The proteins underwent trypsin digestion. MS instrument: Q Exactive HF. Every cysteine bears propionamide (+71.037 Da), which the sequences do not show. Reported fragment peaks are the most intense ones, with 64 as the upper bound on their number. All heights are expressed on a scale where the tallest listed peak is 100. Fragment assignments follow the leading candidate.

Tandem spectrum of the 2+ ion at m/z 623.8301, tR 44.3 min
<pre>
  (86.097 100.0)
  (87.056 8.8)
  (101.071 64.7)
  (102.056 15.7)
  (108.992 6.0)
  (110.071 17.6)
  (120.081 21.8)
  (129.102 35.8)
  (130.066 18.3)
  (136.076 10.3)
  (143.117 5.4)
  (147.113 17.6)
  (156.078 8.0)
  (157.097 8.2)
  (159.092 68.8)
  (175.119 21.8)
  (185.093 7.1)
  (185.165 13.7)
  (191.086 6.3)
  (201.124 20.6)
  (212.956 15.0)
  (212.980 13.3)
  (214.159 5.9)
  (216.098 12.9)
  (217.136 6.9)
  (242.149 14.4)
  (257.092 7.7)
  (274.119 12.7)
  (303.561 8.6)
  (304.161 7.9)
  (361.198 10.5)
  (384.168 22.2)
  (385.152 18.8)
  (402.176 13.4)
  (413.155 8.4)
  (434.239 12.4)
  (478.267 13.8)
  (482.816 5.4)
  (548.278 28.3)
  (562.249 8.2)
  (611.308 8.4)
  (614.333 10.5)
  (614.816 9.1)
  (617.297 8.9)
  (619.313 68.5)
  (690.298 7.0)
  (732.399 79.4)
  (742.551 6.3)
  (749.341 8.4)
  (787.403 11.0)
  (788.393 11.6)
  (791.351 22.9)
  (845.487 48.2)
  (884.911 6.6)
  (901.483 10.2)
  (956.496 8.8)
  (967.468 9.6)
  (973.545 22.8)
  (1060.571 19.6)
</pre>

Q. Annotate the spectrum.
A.
y1: 175.119
y4: 434.239
y5: 548.278
y6: 619.313
y7: 732.399
y8: 845.487
y9: 973.545
y10: 1060.571
b2: 274.119
b3: 402.176
y9-H2O^2+: 478.267
b3-H2O: 384.168
b3-NH3: 385.152
b5-NH3: 611.308
parent-H2O^2+: 614.816
internal-SQ: 216.098
internal-QL: 242.149
L/I immonium: 86.097
N immonium: 87.056
Q immonium: 101.071
W immonium: 159.092

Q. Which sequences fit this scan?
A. WSQLLANSATR
Estimated confidence: 0.99

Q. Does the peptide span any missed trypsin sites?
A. Zero.

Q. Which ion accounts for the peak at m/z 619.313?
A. m/z 619.313 is due to y6, that is, the last 6 residues (ANSATR), charge 1+.